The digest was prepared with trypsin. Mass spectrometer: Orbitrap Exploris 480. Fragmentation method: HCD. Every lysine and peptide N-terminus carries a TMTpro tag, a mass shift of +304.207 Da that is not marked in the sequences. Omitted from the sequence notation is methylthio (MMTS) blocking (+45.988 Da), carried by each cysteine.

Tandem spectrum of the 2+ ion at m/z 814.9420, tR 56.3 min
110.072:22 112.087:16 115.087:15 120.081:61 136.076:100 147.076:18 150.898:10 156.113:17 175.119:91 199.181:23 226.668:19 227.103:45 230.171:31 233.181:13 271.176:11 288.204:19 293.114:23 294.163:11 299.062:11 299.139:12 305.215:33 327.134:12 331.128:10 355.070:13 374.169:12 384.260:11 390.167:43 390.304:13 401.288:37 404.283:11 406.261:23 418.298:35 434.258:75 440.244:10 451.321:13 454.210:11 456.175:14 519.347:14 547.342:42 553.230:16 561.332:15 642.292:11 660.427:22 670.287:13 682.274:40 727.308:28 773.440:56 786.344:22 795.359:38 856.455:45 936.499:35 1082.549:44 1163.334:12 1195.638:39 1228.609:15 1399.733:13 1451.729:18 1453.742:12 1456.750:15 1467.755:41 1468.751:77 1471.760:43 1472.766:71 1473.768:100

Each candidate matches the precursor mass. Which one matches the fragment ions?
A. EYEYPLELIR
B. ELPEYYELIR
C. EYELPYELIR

B: ELPEYYELIR. Matched b and y ions per candidate: 6 for A, 11 for B and 7 for C.

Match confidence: 0.99
Peak identities: 112.087 is immonium R-NH3, 136.076 is immonium Y, 175.119 is y1, 271.176 is y2-NH3, 288.204 is y2, 305.215 is cleaved tag, 384.260 is y3-NH3, 390.167 is internal PEY, 401.288 is y3, 406.261 is a1, 434.258 is b1, 456.175 is internal EYY, 519.347 is a2, 547.342 is b2, 553.230 is internal PEYY, 682.274 is internal PEYYE, 773.440 is b4, 795.359 is internal PEYYEL, 856.455 is y6, 936.499 is b5, 1082.549 is y8, 1195.638 is y9, 1228.609 is b7